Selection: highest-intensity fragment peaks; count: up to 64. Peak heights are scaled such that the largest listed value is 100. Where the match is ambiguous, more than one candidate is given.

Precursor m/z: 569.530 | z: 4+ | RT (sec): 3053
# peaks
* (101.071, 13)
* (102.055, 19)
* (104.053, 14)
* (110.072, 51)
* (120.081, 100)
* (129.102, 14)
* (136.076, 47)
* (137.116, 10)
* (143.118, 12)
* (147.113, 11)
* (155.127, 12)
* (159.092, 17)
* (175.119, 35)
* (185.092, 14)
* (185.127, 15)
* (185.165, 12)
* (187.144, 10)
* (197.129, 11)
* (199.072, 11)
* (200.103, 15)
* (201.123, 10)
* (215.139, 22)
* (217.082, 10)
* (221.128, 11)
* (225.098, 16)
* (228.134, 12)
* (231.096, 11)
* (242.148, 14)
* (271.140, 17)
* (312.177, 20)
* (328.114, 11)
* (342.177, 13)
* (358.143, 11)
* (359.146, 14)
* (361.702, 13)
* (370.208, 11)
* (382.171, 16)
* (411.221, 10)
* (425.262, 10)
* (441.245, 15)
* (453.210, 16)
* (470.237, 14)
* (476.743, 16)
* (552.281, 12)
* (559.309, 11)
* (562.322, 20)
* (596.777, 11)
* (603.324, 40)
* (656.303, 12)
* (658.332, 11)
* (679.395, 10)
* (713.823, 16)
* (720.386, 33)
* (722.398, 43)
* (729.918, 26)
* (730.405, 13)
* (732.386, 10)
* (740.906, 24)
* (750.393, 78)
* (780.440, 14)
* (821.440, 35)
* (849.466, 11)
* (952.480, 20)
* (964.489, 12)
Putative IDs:
* ERFLGFVDTEEMTGTHLHR (confidence 99%)
Calculated monoisotopic mass: 2274.0852 Da
Explained intensity: 53%
From protein: Zinc finger MYM-type protein 1 (ZMYM1, Q5SVZ6)
Position in protein: 677-695
Taxon: Homo sapiens
Assigned peaks: {"immonium F": 120.081, "b6": 750.393, "immonium H": 110.072, "a6": 722.398, "b5": 603.324, "y1": 175.119, "y7": 821.440, "y6": 720.386, "y8": 952.480, "y2": 312.177, "y4": 562.322, "a1": 102.055, "y12^2+": 713.823, "y8^2+": 476.743, "immonium M": 104.053, "b8": 964.489, "y11^2+": 656.303, "b7": 849.466, "internal TE": 231.096, "internal DT-H2O": 199.072, "y10-H2O^2+": 596.777, "y7^2+": 411.221, "y3": 425.262, "internal DT": 217.082, "b6-H2O": 732.386}

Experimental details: Taxon: Homo sapiens. Sample conditions: strain: HEK293; material: cells; extract: total proteome; method: SILAC labelling; fraction: 04. Digestion of the proteins employed trypsin. Fragmentation used: HCD.